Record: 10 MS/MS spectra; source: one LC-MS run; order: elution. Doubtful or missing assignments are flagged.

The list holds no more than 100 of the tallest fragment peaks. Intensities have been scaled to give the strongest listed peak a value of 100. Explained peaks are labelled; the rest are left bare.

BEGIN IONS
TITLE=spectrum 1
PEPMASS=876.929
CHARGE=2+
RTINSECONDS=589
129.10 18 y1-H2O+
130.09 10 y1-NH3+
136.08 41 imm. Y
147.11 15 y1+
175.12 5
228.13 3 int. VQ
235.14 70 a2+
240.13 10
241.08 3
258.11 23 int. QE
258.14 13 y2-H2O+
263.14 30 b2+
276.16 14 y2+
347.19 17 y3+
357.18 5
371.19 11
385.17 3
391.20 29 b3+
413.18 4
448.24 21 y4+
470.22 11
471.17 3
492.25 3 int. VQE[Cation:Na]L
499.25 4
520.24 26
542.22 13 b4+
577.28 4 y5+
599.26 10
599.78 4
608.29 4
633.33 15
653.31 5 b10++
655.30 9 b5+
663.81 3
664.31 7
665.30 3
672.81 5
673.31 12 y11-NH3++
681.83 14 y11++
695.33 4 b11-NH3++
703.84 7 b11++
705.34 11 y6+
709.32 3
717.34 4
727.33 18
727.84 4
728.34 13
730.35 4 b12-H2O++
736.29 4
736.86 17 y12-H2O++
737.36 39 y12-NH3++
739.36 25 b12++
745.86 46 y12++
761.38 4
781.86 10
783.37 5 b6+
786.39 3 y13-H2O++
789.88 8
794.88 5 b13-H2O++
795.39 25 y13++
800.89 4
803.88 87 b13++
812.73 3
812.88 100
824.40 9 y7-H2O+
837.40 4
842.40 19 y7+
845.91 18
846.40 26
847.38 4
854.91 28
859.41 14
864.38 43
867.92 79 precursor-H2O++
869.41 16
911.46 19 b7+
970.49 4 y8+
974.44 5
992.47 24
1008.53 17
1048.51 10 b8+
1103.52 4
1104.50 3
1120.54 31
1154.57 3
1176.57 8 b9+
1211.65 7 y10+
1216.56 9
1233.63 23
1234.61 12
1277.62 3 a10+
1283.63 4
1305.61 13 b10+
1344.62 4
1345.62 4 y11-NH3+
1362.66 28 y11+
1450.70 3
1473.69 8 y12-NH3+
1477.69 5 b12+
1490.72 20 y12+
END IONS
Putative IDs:
#1 YVQELQKHQETAEK with a sodium ion in place of a proton (+21.982 Da) (unlocalised) (confidence 0.90)

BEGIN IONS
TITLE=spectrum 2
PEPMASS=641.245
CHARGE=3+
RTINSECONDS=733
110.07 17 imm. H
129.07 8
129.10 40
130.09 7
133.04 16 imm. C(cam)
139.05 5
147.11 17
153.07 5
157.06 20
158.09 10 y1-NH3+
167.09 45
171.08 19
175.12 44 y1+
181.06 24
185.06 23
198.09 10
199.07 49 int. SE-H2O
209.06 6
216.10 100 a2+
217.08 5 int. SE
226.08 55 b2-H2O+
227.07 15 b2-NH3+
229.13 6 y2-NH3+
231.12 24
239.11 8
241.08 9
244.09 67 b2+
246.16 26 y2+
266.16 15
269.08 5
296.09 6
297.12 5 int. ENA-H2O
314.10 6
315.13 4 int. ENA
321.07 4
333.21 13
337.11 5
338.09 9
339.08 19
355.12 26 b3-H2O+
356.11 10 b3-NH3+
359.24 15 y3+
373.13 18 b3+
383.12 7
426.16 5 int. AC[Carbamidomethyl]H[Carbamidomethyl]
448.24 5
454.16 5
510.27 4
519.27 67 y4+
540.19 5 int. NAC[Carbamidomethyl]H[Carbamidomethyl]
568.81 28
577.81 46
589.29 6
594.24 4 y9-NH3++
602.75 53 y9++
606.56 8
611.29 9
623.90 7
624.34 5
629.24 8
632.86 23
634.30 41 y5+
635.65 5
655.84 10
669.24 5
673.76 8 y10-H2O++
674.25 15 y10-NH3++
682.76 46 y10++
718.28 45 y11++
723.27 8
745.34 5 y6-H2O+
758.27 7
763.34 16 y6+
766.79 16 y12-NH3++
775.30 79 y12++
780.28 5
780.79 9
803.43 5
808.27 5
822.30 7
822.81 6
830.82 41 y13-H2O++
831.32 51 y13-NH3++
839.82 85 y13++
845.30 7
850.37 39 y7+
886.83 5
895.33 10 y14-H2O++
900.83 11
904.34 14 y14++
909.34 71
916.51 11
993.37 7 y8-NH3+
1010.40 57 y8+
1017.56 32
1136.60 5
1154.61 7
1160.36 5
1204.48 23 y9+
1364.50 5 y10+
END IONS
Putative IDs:
#1 NEENAC[Carbamidomethyl]H[Carbamidomethyl]C[Carbamidomethyl]SEDC[Carbamidomethyl]LAR (confidence 0.90)

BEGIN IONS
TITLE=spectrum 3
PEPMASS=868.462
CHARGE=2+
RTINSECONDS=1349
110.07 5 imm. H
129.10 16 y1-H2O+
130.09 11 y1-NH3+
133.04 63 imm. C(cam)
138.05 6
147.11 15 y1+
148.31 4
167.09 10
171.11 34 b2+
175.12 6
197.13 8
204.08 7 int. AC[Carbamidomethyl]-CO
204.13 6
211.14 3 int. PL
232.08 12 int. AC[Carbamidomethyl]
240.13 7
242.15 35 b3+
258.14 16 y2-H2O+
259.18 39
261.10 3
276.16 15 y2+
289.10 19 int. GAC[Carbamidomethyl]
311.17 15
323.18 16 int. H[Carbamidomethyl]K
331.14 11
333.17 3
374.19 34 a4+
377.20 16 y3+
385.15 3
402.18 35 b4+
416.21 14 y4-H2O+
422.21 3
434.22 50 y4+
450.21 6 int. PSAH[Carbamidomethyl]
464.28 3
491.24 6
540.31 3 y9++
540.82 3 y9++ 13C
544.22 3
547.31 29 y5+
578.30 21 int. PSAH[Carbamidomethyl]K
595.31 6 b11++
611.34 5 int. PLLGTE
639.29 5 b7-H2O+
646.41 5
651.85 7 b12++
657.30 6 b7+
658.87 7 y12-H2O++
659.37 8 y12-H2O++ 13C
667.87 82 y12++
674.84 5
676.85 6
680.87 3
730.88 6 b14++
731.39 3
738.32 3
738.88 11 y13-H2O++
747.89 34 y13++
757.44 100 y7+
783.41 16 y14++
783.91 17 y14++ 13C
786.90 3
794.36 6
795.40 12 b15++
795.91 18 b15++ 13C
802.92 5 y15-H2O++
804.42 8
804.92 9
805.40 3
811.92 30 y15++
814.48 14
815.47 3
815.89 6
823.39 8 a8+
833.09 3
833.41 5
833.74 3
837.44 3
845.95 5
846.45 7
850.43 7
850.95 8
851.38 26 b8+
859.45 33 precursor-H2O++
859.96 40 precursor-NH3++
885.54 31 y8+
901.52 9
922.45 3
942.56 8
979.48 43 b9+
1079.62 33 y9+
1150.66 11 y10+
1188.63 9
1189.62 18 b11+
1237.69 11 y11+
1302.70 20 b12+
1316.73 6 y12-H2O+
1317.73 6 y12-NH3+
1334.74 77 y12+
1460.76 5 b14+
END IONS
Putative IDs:
#1 IGAC[Carbamidomethyl]PSAH[Carbamidomethyl]KPLLGTEK (confidence 0.60)
#2 IGAC[Carbamidomethyl]PSAHK[Carbamidomethyl]PLLGTEK (confidence 0.15)

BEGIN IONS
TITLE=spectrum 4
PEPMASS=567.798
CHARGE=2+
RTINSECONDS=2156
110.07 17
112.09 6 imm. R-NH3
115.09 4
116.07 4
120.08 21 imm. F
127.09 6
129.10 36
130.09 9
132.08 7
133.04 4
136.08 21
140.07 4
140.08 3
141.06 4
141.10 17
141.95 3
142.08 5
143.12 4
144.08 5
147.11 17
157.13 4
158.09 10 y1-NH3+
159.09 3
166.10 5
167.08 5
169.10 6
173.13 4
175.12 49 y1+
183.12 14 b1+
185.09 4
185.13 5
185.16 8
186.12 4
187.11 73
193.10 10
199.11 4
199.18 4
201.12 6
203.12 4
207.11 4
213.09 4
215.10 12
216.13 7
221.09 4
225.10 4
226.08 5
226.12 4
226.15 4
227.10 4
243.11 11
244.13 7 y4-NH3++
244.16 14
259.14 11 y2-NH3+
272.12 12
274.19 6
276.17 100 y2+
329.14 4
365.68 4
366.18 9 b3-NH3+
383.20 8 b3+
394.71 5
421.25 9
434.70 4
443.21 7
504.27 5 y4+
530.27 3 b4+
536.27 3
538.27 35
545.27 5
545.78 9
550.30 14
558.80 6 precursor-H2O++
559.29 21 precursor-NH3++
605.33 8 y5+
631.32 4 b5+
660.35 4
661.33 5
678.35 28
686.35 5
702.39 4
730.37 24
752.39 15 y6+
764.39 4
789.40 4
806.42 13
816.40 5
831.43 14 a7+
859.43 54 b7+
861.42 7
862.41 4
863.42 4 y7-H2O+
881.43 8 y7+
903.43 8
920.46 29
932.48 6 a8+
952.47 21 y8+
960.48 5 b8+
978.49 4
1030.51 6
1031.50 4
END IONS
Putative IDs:
#1 [Delta:H(2)C(2)]-RAEFTVETR (confidence 0.85)

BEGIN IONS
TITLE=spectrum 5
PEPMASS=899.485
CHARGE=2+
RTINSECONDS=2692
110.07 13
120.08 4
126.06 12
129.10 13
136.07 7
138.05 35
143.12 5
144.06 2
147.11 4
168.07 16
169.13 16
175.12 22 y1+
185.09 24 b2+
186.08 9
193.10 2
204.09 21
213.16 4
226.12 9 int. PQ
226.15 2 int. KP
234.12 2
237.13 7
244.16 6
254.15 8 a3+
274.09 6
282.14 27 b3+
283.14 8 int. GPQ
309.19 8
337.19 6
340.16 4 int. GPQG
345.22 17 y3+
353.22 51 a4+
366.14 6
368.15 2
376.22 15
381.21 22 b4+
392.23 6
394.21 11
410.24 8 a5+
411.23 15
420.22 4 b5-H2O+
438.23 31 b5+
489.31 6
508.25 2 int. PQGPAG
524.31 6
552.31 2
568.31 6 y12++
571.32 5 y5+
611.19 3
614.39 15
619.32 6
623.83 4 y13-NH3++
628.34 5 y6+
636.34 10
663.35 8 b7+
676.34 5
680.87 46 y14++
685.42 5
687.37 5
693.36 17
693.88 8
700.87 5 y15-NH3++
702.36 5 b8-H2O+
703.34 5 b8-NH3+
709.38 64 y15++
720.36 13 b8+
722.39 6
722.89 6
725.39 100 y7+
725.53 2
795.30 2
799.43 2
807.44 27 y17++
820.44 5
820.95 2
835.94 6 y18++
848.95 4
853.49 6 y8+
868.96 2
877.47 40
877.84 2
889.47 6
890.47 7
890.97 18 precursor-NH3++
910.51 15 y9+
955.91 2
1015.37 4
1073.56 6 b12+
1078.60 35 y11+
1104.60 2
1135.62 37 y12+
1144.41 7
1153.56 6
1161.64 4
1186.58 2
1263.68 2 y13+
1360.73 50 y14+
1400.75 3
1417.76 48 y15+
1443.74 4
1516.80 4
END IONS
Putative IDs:
#1 [Delta:H(2)C(2)]-TGPVGPQGPAGKPGPEGLR (confidence 0.65)

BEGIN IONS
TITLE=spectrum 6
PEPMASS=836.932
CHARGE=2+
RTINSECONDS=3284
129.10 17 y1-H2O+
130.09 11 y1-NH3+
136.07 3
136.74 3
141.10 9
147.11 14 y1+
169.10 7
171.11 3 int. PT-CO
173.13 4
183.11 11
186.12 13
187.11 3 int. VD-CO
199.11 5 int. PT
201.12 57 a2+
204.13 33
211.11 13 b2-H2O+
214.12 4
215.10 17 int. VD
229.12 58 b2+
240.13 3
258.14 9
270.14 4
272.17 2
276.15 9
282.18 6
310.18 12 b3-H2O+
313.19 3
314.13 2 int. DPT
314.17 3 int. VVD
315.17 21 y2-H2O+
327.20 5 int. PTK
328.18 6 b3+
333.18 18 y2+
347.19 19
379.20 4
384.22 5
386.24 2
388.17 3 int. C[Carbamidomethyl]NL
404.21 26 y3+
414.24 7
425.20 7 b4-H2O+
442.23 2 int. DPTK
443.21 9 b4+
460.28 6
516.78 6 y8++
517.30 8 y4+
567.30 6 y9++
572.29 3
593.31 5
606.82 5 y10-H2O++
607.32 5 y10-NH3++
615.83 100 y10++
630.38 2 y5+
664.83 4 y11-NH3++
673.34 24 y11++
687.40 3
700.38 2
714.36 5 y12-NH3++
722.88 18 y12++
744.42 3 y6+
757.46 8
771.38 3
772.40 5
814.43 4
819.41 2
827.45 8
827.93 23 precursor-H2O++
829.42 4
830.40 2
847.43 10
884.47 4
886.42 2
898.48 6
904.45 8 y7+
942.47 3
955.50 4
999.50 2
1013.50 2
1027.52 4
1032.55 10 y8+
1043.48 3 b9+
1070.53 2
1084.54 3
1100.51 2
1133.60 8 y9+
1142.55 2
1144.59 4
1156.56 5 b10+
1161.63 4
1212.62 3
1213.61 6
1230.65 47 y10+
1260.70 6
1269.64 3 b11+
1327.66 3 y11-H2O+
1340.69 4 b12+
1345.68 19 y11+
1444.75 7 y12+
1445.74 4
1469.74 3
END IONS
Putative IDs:
#1 EVVDPTKC[Carbamidomethyl]NLLAE[Carbamidomethyl]K (confidence 0.40)
#2 EVVDPTKC[Carbamidomethyl]NLLAEK[Carbamidomethyl] (confidence 0.35)

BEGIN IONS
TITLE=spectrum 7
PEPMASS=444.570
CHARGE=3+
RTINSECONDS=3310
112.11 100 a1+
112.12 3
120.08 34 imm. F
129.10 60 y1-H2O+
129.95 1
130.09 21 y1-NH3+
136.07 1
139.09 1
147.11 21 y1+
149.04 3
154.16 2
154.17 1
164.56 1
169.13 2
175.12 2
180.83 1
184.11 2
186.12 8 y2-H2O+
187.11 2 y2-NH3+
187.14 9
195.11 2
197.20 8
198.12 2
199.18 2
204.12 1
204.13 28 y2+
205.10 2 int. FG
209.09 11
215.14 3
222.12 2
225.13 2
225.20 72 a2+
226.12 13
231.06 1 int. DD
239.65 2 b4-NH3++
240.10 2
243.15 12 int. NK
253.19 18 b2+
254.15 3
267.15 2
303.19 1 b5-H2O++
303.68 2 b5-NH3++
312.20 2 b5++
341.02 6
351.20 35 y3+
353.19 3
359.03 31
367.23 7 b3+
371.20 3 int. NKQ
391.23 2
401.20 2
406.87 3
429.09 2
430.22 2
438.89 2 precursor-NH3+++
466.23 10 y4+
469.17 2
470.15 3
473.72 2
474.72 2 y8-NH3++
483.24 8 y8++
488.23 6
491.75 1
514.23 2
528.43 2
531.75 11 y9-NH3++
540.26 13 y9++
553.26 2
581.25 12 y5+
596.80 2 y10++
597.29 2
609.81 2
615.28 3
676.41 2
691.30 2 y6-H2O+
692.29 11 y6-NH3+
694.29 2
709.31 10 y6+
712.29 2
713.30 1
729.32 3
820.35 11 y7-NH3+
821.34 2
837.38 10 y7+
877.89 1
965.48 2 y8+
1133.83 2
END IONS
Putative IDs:
#1 [Delta:H(2)C(2)]-ILNKQQDDFGK (confidence 0.85)

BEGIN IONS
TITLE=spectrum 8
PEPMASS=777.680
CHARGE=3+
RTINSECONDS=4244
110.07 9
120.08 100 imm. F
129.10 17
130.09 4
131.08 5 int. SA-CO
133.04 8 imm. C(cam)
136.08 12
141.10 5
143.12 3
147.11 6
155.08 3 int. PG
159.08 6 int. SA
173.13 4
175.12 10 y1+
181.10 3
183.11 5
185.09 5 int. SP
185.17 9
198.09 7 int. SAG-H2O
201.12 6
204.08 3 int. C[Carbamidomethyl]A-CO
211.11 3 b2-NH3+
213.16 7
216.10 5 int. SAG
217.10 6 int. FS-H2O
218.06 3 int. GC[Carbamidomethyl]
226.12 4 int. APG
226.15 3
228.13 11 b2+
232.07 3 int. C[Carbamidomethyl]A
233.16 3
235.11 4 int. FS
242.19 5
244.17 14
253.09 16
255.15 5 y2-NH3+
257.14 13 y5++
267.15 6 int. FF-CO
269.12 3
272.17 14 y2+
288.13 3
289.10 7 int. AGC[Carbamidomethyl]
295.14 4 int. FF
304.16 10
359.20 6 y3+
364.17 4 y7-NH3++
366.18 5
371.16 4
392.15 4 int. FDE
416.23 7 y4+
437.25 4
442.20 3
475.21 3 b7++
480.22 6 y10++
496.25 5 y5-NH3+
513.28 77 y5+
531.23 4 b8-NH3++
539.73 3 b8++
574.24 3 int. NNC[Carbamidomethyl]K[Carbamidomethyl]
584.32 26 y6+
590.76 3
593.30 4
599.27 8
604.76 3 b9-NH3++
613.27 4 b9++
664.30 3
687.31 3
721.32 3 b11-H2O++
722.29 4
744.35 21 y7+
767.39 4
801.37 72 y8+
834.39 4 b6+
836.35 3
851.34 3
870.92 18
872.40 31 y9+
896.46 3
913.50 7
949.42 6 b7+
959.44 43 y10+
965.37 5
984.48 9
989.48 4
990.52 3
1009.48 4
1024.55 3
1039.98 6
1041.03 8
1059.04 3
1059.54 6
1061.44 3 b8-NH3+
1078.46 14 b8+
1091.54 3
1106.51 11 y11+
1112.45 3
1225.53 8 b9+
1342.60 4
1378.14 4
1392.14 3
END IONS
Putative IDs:
#1 INNC[Carbamidomethyl]K[Carbamidomethyl]FDEFFSAGC[Carbamidomethyl]APGSPR (confidence 0.65)
#2 [Carbamidomethyl]-INNC[Carbamidomethyl]KFDEFFSAGC[Carbamidomethyl]APGSPR (confidence 0.05)

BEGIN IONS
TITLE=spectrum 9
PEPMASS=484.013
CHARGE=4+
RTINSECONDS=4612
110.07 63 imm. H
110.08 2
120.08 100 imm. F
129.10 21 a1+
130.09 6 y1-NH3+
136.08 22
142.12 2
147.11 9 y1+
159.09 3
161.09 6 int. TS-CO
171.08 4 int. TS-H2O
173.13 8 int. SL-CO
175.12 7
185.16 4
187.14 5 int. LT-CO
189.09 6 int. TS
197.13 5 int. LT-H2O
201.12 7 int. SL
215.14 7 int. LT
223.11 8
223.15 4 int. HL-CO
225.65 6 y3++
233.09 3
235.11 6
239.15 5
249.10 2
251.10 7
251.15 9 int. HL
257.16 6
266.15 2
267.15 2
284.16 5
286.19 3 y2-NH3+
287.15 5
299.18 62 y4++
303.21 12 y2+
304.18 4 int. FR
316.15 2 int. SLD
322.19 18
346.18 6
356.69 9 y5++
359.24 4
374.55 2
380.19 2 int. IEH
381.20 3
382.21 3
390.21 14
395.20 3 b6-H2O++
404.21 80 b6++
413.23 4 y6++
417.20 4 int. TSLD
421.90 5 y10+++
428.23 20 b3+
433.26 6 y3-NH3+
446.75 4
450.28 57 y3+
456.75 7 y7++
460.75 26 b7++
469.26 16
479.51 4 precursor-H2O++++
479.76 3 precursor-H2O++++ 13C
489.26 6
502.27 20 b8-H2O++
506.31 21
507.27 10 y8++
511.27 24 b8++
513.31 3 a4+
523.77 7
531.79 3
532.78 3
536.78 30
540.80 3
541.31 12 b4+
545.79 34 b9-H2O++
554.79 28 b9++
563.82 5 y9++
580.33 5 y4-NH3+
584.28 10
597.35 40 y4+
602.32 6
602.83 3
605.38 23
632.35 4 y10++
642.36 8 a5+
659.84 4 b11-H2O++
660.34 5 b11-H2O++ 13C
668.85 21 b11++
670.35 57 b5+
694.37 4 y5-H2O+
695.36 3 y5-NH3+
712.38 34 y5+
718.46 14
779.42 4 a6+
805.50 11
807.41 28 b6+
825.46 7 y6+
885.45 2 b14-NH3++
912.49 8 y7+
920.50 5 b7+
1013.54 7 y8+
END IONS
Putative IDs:
#1 [Carbamidomethyl]-VRDIEHLTSLDFFRK (confidence 0.70)
#2 VRD[Carbamidomethyl]IEHLTSLDFFRK (confidence 0.05)

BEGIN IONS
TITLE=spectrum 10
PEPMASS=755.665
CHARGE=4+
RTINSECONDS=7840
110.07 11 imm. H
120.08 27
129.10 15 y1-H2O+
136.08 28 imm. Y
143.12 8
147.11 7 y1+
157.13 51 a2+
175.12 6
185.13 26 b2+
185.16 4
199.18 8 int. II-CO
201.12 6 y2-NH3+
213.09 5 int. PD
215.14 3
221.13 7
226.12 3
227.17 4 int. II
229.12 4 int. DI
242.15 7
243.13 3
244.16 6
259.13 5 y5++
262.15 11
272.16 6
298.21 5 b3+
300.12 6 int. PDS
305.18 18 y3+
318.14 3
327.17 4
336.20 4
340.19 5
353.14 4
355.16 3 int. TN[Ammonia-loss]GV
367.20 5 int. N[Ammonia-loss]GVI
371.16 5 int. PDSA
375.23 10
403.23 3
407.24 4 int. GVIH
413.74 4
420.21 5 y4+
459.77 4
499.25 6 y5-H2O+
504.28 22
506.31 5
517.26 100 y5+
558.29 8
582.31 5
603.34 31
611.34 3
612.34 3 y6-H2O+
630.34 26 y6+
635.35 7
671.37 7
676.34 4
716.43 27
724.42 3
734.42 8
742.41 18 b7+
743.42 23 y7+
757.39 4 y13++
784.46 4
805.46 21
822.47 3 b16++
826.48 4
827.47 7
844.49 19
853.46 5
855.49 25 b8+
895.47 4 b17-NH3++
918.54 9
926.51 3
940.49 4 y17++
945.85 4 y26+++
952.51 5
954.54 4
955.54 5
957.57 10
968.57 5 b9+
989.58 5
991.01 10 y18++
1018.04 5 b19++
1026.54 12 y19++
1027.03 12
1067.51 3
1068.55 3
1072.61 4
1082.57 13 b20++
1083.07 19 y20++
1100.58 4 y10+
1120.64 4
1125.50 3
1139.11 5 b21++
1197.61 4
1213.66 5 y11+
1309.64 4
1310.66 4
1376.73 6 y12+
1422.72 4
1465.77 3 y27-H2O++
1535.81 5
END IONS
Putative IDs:
#1 AIISNKDILATN[Ammonia-loss]GVIHYIDELLIPDSAK (confidence 0.70)

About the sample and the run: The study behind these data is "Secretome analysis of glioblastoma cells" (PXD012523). The biological material was derived from Homo sapiens. The sample: strain: LN308 glioblastoma cell line; material: conditioned medium (secretome); medium: serum-free DMEM; extract: ethanol-precipitated proteins, tryptic digest. Enzymatic digestion was performed using trypsin. Tandem mass spectra were obtained on Q Exactive by means of HCD fragmentation.